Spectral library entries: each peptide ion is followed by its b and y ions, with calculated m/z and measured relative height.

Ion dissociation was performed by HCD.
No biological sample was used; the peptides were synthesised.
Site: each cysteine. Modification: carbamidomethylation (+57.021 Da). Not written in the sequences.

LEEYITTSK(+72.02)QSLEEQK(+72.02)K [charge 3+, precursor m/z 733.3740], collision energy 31
147.113[34] = y1
243.134[67] = b2
347.229[36] = y2
367.190[3] = y5^2+
372.177[37] = b3
475.287[21] = y3
535.240[27] = b4
604.330[63] = y4
631.335[20] = y9^2+
648.324[12] = b5
676.833[11] = b11^2+
725.375[8] = y11^2+
733.373[1000] = y5
733.375[1000] = b12^2+
749.372[18] = b6
775.899[6] = y12^2+
846.457[33] = y6
850.419[3] = b7
926.447[4] = b15^2+
933.489[87] = y7
937.451[13] = b8
1026.505[3] = b16^2+
1061.547[21] = y8
1265.626[3] = b10
1352.658[1] = b11
1449.743[3] = y11
1550.791[1] = y12

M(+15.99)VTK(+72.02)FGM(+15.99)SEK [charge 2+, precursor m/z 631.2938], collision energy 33
147.113[1000] = y1
247.111[353] = b2
276.155[61] = y2
348.159[162] = b3
363.187[178] = y3
510.223[72] = y4
567.244[402] = y5
714.313[636] = y6
914.429[431] = y7
1015.477[751] = y8

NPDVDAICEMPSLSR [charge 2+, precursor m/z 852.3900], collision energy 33
175.119[195] = y1
212.103[368] = b2
262.151[62] = y2
327.130[178] = b3
375.235[25] = y3
426.198[102] = b4
462.267[45] = y4
541.225[69] = b5
559.320[479] = y5
612.262[148] = b6
690.360[225] = y6
795.369[23] = y14^2+
819.403[217] = y7
979.434[1000] = y8
1092.518[410] = y9
1163.555[401] = y10
1278.582[840] = y11
1377.650[285] = y12
1492.677[123] = y13

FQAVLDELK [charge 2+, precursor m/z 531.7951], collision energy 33
147.113[204] = y1
260.197[278] = y2
276.134[507] = b2
347.171[155] = b3
389.239[118] = y3
504.266[194] = y4
617.350[337] = y5
716.419[251] = y6
787.456[1000] = y7
915.515[57] = y8

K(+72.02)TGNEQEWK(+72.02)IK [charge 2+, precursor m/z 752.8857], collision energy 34
147.113[303] = y1
260.197[314] = y2
302.171[402] = b2
359.193[103] = b3
460.313[588] = y3
473.235[85] = b4
602.278[110] = b5
646.392[584] = y4
730.337[39] = b6
775.435[318] = y5
859.379[48] = b7
903.493[262] = y6
1032.536[277] = y7
1045.458[108] = b8
1146.579[142] = y8
1203.600[1000] = y9
1245.575[31] = b9
1304.648[531] = y10

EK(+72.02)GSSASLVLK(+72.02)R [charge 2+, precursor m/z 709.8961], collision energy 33
175.119[138] = y1
330.166[119] = b2
375.235[118] = y2
387.187[47] = b3
474.219[9] = b4
488.319[263] = y3
561.251[2] = b5
587.388[213] = y4
645.375[9] = y11^2+
700.472[151] = y5
787.504[419] = y6
832.405[4] = b8
858.541[296] = y7
945.573[351] = y8
1032.605[207] = y9
1089.626[1000] = y10
1289.742[5] = y11

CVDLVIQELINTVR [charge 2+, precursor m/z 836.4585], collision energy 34
175.119[184] = y1
260.106[226] = b2
274.187[46] = y2
375.133[858] = b3
375.235[48] = y3
488.217[327] = b4
489.278[127] = y4
587.286[99] = b5
602.362[112] = y5
700.370[26] = b6
715.446[132] = y6
828.428[31] = b7
844.489[263] = y7
972.547[473] = y8
1085.631[1000] = y9
1184.700[381] = y10
1297.784[137] = y11
1412.811[358] = y12

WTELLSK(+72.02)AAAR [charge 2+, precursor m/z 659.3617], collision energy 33
175.119[180] = y1
246.156[92] = y2
288.134[176] = b2
317.193[99] = y3
338.193[17] = y6^2+
388.230[232] = y4
394.735[27] = y7^2+
417.177[165] = b3
530.261[57] = b4
588.346[204] = y5
675.378[1000] = y6
788.462[819] = y7
901.547[469] = y8
1030.589[775] = y9
1131.637[403] = y10